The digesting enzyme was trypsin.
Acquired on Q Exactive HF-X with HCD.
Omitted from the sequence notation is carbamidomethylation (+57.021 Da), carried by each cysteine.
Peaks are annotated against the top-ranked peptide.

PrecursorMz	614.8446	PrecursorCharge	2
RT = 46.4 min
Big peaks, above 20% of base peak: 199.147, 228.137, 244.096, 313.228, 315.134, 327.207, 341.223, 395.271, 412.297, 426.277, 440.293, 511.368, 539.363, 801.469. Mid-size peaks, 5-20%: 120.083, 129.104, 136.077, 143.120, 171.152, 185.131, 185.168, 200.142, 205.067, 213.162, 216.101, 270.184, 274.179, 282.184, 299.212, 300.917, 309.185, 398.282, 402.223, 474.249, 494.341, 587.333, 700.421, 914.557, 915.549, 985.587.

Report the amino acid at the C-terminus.
Arginine [R].

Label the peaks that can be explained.
216.101 [a2]; 244.096 [b2]; 315.134 [b3]; 474.249 [y4]; 587.333 [y5]; 700.421 [y6]; 801.469 [y7]; 914.557 [y8]; 985.587 [y9]

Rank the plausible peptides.
NEALTILNNAR - confident, 99%

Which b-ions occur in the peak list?
b2 and b3.